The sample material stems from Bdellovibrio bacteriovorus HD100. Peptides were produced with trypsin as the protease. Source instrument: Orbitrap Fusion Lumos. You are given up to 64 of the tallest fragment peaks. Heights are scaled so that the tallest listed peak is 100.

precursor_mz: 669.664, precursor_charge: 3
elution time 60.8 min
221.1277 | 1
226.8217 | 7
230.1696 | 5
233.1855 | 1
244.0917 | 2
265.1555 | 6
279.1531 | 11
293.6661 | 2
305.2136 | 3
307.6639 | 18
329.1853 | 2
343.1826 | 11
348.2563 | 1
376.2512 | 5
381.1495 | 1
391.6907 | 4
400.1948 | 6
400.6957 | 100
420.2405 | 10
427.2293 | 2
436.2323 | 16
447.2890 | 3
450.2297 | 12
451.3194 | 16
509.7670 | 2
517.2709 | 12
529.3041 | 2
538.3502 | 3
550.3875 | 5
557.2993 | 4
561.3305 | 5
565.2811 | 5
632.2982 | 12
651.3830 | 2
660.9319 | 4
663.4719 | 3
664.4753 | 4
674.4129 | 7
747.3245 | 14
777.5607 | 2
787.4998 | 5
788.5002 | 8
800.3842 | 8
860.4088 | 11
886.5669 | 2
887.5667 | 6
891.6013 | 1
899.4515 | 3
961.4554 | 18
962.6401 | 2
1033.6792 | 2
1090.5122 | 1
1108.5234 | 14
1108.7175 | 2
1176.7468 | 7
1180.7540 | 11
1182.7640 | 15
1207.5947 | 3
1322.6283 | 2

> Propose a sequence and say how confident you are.
[TMTpro]-DHGADVFTLDDVNER
Confidence: 0.99

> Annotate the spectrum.
517.27 -> y4 | 632.30 -> y5 | 747.32 -> y6 | 860.41 -> y7 | 961.46 -> y8 | 1108.52 -> y9 | 1207.59 -> y10 | 1322.63 -> y11 | 420.24 -> b1 | 557.30 -> b2 | 279.15 -> b2^2+ | 307.66 -> b3^2+ | 343.18 -> b4^2+ | 800.38 -> b5 | 400.70 -> b5^2+ | 899.45 -> b6 | 450.23 -> b6^2+ | 400.19 -> y3-H2O | 1090.51 -> y9-H2O | 391.69 -> b5-H2O^2+ | 565.28 -> b8-H2O^2+ | 529.30 -> a2 | 244.09 -> int. NE | 381.15 -> int. HGAD | 305.21 -> whole tag
Apparently also in the isolation window: [TMTpro]-AANIIVK[TMTpro]/2 at m/z 668.94, with 447.29 -> b2 | 451.32 -> y1 | 550.39 -> y2 | 561.33 -> b3 | 663.47 -> y3 | 674.41 -> b4 | 787.50 -> b5 | 886.57 -> b6